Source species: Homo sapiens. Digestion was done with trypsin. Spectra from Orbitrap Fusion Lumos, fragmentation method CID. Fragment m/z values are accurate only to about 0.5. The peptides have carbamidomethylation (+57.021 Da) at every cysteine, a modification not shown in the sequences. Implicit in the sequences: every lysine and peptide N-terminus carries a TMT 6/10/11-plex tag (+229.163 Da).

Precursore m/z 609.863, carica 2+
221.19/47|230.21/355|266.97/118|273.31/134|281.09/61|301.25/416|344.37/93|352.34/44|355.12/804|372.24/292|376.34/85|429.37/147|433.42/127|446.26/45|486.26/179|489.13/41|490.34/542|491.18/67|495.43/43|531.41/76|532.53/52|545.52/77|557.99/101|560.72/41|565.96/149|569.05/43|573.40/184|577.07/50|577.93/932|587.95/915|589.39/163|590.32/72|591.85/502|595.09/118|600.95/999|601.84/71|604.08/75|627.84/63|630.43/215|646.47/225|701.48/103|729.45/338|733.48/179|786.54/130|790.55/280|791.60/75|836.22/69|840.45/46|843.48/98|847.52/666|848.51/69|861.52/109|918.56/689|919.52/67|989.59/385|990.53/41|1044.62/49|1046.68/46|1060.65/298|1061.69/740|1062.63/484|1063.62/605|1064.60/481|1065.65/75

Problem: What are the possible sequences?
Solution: AAGGSGVGGK - very high

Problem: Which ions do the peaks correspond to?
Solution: a1 = 273.31 | b1 = 301.25 | a2 = 344.37 | b2 = 372.24 | y1 = 376.34 | b3 = 429.37 | y2 = 433.42 | b4 = 486.26 | y3 = 490.34 | y3 M+1 = 491.18 | b5 = 573.40 | y4 = 589.39 | y4 M+1 = 590.32 | parent-H2O^2 = 600.95 | b6 = 630.43 | y5 = 646.47 | a7 = 701.48 | b7 = 729.45 | y6 = 733.48 | b8 = 786.54 | y7 = 790.55 | y7 M+1 = 791.60 | b9 = 843.48 | y8 = 847.52 | y8 M+1 = 848.51 | y9 = 918.56 | y9 M+1 = 919.52

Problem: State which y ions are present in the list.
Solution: y1, y2, y3, y4, y5, y6, y7, y8 and y9.

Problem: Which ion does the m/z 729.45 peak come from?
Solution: The signal at m/z 729.45 is annotated b7: the first 7 residues (AAGGSGV), charge 1+.